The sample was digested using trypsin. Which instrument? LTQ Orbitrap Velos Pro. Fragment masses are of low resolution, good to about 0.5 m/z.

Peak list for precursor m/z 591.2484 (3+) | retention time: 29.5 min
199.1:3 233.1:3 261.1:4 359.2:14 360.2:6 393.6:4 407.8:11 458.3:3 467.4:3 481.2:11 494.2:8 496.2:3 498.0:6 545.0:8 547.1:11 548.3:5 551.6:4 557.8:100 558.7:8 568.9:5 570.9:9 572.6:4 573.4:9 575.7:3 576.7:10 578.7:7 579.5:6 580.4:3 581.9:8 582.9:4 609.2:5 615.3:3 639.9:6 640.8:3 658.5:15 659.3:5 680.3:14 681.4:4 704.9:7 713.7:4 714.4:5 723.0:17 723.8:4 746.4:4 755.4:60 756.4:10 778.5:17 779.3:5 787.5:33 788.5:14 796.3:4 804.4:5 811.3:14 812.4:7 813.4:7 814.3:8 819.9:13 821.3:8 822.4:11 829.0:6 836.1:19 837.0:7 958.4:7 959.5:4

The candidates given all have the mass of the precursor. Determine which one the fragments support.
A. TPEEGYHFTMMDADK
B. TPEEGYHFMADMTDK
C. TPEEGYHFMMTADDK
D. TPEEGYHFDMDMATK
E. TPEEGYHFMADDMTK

TPEEGYHFMADMTDK (B).

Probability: 0.99
Fragment ions: 199.1: b2, 407.8: b7++, 481.2: b8++, 494.2: y4, 496.2: b5-H2O, 547.1: b9++, 557.8: y14+++, 573.4: b10-H2O++, 609.2: y5, 639.9: b11++, 658.5: y11++, 680.3: y6, 681.4: y6 iso1, 723.0: y12++, 755.4: b13++, 787.5: y13++, 811.3: y7, 812.4: y7 iso1, 813.4: b14++, 814.3: b7, 836.1: y14++, 958.4: y8, 959.5: y8 iso1